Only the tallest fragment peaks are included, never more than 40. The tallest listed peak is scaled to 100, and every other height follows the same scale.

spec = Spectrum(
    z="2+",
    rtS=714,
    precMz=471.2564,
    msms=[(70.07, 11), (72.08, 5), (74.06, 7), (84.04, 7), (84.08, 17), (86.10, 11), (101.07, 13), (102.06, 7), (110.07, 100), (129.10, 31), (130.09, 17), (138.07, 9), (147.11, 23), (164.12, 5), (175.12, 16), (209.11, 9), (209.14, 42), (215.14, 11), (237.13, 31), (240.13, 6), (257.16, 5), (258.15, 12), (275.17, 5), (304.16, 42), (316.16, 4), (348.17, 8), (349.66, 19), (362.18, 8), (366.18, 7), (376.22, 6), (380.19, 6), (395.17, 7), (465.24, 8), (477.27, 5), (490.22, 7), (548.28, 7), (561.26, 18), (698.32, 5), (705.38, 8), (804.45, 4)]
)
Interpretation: HVEVTTQK
Match confidence: 0.99
Modified residues: none
Formula: C40H68N12O14
Mass error: +0.5 ppm
Intensity explained: 66%
Species: Caenorhabditis elegans
Measured neutral mass: 940.498 Da
Annotation:
| m/z | ion |
|---|---|
| 72.08 | Imm-V |
| 74.06 | Imm-T |
| 84.04 | Imm-E-18 |
| 84.08 | Imm-K-17 |
| 101.07 | Imm-Q |
| 102.06 | Imm-E |
| 110.07 | Imm-H |
| 129.10 | y1-18 |
| 130.09 | y1-17 |
| 147.11 | y1 |
| 209.14 | a2 |
| 237.13 | b2 |
| 257.16 | y2-18 |
| 258.15 | y2-17 |
| 275.17 | y2 |
| 348.17 | b3-18 |
| 366.18 | b3 |
| 376.22 | y3 |
| 465.24 | b4 |
| 477.27 | y4 |
| 548.28 | b5-18 |
| 705.38 | y6 |
| 804.45 | y7 |

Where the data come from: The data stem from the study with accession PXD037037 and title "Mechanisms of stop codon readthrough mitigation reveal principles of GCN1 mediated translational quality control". Species listed for the study: Caenorhabditis elegans and Homo sapiens. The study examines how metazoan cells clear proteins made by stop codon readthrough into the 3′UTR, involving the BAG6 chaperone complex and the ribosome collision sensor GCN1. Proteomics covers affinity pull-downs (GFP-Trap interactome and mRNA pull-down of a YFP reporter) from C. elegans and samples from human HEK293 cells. The proteins were cleaved with trypsin. Fragmentation by HCD; spectra measured on Q Exactive HF.